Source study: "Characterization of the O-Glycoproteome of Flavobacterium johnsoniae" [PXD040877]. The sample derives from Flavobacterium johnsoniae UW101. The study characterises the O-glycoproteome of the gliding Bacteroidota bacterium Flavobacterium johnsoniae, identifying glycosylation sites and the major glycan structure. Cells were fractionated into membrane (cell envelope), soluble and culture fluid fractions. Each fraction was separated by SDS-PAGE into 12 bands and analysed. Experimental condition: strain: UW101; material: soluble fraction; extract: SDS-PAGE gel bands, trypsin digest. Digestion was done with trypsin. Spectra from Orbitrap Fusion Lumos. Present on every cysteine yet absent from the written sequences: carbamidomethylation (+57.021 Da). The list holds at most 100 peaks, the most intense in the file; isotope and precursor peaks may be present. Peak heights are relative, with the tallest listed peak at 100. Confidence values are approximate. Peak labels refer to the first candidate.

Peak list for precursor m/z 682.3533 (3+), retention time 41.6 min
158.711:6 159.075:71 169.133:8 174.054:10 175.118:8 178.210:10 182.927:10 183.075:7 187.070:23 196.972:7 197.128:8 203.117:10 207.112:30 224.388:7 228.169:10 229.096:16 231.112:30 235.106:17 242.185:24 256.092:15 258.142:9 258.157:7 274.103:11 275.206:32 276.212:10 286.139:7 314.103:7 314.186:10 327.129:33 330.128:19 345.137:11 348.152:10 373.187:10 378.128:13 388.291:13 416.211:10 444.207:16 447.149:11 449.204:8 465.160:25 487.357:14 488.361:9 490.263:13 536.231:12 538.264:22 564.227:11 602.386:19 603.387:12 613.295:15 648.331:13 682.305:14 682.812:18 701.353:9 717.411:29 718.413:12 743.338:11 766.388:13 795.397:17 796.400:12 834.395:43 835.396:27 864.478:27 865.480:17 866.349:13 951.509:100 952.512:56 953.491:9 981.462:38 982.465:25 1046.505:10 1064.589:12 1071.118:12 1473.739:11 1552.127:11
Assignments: 159.075 a2; 187.070 b2; 207.112 internal SF-CO; 228.169 internal VK; 235.106 internal SF; 242.185 internal LK; 256.092 b3-H2O; 258.142 internal SAV; 274.103 b3; 275.206 y2; 276.212 y2 M+1; 327.129 b4-H2O; 330.128 internal DDV; 345.137 b4; 378.128 internal FDD; 388.291 y3; 416.211 a5; 444.207 b5; 465.160 internal SFDD; 487.357 y4; 488.361 y4 M+1; 490.263 internal VKFD; 538.264 internal KFDF; 602.386 y5; 603.387 y5 M+1; 701.353 b7-H2O; 717.411 y6; 718.413 y6 M+1; 834.395 b8; 835.396 b8 M+1; 864.478 y7; 865.480 y7 M+1; 951.509 y8; 952.512 y8 M+1; 981.462 b9; 982.465 b9 M+1; 1064.589 y9
Top hit: N[Deamidated]ASAVKFDFISFDDVLKK
ID confidence: secure
Formula: C95H145N21O29
Monoisotopic mass: 2044.0517 Da
Cleavages seen: 13 of 17
Source protein: Uridylate kinase (pyrH, A5FMF5)
Position in protein: 172-189
Neutral mass: 2044.038 Da